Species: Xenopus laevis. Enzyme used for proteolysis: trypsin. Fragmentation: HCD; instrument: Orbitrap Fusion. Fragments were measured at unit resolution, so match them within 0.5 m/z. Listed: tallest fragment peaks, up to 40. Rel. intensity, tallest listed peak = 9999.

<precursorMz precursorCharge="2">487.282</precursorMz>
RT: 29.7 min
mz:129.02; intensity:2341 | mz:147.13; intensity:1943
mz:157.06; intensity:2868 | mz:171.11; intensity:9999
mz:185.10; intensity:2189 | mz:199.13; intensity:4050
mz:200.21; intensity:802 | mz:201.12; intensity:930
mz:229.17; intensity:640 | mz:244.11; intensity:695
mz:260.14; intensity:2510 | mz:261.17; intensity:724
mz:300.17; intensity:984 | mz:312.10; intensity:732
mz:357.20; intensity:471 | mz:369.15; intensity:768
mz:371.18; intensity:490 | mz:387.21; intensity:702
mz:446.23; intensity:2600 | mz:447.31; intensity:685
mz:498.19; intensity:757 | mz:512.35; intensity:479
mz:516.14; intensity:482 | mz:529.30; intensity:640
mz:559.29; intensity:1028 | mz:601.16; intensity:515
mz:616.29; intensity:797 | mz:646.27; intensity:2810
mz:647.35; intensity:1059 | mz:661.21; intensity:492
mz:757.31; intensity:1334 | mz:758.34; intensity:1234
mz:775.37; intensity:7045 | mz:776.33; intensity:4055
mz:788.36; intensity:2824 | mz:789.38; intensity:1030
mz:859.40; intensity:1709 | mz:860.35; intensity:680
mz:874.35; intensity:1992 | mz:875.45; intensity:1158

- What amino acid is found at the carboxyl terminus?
  Residue: lysine (K).

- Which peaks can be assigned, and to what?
  147.13 = y1 +K | 260.14 = y2 +L | 446.23 = y4 +GE | 559.29 = y5 +I | 646.27 = y6 +S | 775.37 = y7 +E | 874.35 = y8 +V | 199.13 = b2 +VV | 129.02 = y1-H2O | 371.18 = y3-H2O | 757.31 = y7-H2O | 171.11 = a2 | 300.17 = a3 | 387.21 = a4 | 447.31 = y4 isotope | 647.35 = y6 isotope | 776.33 = y7 isotope | 875.45 = y8 isotope

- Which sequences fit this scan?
    VVESIGELK | 99%

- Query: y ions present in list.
  y1, y2, y4, y5, y6, y7 and y8.

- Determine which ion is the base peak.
  The peak at m/z 171.11 belongs to a2, i.e. the first 2 residues (VV), charge 1+, minus CO.

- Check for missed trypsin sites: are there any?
  No site was missed.

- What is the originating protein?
  Probable ATP-dependent RNA helicase DDX46 (ddx46.L, A0A8J0UNW0), residues 180 to 188 (not unique: other genes encoding it, 1).